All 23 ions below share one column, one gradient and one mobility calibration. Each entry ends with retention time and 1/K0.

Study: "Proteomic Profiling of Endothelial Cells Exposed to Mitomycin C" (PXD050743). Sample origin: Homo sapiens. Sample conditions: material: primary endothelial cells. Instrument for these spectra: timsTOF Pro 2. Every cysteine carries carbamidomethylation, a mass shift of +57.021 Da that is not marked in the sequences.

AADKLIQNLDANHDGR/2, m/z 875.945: 18.1 min, 1/K0 1.098
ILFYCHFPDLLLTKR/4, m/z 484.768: 53.4 min, 1/K0 0.785
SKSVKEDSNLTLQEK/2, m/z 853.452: 10.1 min, 1/K0 1.041
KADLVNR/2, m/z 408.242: 6.7 min, 1/K0 0.741
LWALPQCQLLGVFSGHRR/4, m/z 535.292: 54.7 min, 1/K0 0.785
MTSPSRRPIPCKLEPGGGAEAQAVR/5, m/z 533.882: 16.6 min, 1/K0 0.855
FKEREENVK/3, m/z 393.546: 5.9 min, 1/K0 0.724
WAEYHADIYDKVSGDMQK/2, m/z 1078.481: 27.9 min, 1/K0 1.182
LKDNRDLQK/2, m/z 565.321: 5.7 min, 1/K0 0.868
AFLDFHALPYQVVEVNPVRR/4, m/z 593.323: 54.3 min, 1/K0 0.877
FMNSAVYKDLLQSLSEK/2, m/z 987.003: 53.3 min, 1/K0 1.227
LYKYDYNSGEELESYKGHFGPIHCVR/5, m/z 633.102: 29.3 min, 1/K0 0.916
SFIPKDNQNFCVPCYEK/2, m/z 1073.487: 32.3 min, 1/K0 1.165
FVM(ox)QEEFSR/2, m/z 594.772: 16.2 min, 1/K0 0.893
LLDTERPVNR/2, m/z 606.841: 11.8 min, 1/K0 0.917
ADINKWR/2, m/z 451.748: 10.5 min, 1/K0 0.785
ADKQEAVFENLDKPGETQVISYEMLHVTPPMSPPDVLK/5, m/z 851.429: 56.8 min, 1/K0 0.995
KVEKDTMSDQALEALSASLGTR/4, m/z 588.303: 43.8 min, 1/K0 0.881
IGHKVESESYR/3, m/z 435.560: 6.6 min, 1/K0 0.772
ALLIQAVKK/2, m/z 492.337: 19.9 min, 1/K0 0.863
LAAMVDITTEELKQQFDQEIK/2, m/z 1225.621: 54.8 min, 1/K0 1.355
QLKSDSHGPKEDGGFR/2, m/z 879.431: 7.3 min, 1/K0 1.038
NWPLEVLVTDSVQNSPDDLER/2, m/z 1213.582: 58.7 min, 1/K0 1.286